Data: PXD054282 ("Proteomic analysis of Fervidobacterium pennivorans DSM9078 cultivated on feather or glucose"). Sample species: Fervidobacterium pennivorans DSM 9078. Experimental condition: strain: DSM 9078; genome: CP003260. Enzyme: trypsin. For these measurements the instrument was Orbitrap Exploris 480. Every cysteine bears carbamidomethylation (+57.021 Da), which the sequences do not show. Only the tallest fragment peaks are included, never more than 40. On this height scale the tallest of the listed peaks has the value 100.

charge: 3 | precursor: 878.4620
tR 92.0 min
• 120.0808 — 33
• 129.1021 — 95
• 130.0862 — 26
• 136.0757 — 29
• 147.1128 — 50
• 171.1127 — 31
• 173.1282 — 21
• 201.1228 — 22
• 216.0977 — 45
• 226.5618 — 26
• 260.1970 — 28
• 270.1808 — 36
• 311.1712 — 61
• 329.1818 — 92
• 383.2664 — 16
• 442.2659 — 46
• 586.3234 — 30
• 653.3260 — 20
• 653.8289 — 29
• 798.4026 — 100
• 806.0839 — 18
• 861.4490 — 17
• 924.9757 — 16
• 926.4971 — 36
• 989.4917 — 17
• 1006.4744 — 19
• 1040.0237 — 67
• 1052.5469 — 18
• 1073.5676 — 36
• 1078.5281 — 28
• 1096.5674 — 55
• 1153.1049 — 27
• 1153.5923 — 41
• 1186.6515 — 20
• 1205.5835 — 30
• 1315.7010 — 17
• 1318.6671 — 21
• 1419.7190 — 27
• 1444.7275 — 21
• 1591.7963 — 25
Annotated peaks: 147.1128 is y1 +K | 260.1970 is y2 +L | 586.3234 is y4 +YY | 798.4026 is y6 +PD | 926.4971 is y7 +K | 1073.5676 is y8 +F | 1186.6515 is y9 +L | 1315.7010 is y10 +E | 1444.7275 is y11 +E | 1591.7963 is y12 +F | 924.9757 is y14++ +EK | 989.4917 is y15++ +E | 1040.0237 is y16++ +T | 1096.5674 is y17++ +I | 1153.1049 is y18++ +L | 201.1228 is b2 +IS | 329.1818 is b3 +Q | 442.2659 is b4 +L | 129.1021 is y1-H2O | 130.0862 is y1-NH3 | 311.1712 is b3-H2O | 173.1282 is a2 | 216.0977 is SQ internal | 120.0808 is F immonium | 136.0757 is Y immonium
Candidates:
  ISQLITEEKFEELFKPDYYLK, probability 99%
PTMs: none
Chemical formula: C125H189N25O37
Monoisotopic mass: 2632.3676 Da
Mass error: -1.3 ppm
Share of listed intensity explained: 73%
Bonds covered: 16 of 20
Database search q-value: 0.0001
Organism: Fervidobacterium pennivorans
Residues whose order the peaks leave open: I1-S2, E8-K9, P16-D17